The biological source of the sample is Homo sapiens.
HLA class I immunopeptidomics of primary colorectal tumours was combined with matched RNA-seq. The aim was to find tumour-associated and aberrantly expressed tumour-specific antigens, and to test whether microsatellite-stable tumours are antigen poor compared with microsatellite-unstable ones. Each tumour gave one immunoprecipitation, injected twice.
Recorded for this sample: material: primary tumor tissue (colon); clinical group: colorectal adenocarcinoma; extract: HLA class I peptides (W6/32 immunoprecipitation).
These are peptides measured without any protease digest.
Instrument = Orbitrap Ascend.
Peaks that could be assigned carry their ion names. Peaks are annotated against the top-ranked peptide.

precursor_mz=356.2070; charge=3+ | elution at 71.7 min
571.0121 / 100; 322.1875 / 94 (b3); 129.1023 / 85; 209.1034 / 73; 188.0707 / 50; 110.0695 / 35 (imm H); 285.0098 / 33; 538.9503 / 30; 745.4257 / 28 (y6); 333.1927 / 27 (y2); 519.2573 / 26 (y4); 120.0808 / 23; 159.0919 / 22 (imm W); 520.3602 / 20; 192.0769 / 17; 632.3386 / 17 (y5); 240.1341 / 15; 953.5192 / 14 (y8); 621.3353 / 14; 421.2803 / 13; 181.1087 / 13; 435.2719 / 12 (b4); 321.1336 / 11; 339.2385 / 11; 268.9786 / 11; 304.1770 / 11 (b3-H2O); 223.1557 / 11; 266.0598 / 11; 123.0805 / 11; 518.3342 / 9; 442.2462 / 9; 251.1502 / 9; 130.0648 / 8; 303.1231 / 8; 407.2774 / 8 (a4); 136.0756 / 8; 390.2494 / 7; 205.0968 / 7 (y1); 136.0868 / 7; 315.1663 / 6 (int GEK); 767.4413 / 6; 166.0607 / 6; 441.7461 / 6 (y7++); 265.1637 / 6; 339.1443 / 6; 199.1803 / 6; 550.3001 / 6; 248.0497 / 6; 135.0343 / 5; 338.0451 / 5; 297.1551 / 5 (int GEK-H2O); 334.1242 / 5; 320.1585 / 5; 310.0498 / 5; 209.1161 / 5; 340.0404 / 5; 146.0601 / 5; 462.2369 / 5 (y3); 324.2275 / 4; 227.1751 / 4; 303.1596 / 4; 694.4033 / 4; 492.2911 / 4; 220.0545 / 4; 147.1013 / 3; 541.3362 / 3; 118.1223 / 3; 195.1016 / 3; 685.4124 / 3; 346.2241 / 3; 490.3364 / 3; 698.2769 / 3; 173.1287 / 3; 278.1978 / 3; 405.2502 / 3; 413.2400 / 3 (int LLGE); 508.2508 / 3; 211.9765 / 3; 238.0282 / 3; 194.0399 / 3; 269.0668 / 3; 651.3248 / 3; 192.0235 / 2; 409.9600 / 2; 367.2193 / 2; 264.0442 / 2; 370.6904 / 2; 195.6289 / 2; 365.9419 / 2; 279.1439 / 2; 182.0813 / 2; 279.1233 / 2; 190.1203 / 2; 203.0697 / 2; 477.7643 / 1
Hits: {"LAHLLGEKW": 0.99}
PTMs: none; Formula: C51H79N13O12; Error: +1.9 ppm; Matched intensity: 29%; Bond coverage: 8 of 8; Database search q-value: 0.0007; Protein match: Glutathione S-transferase kappa 1 (GSTK1, Q9Y2Q3); Position in protein: 206-214; Organism: Homo sapiens; Observed mass: 1065.599 Da